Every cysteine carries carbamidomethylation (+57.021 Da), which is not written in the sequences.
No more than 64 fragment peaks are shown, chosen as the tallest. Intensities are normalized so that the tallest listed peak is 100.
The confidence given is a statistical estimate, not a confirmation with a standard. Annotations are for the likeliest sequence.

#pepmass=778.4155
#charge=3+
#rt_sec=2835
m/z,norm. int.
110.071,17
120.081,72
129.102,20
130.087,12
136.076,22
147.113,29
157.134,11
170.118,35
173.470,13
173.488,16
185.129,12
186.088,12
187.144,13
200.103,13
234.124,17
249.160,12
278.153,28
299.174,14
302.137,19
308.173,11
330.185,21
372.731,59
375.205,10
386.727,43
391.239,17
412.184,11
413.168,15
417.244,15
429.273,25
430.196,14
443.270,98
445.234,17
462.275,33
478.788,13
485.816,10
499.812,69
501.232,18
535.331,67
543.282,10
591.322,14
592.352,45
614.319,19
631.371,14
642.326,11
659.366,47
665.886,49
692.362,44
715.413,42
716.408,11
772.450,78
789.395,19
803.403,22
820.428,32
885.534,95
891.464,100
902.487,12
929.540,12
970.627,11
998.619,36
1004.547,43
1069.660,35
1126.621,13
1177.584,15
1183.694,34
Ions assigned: y1 at 147.11, y4 at 417.24, y7 at 715.41, y8 at 929.54, b5 at 642.33, b6 at 789.40, b7 at 902.49, b10 at 1177.58, y1-H2O at 129.10, y1-NH3 at 130.09, a2 at 249.16, imm. H at 110.07, imm. F at 120.08, imm. Y at 136.08
Matches:
* YLLDHFLSMGINK(hib)GLQAAQK (prob. 40%)
* another sequence or form (prob. 60%)

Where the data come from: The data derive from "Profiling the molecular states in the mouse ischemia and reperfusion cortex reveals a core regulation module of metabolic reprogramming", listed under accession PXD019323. This one is from Mus musculus. The proteins had been digested by trypsin. The measurements used Q Exactive Plus as the mass spectrometer and HCD for fragmentation.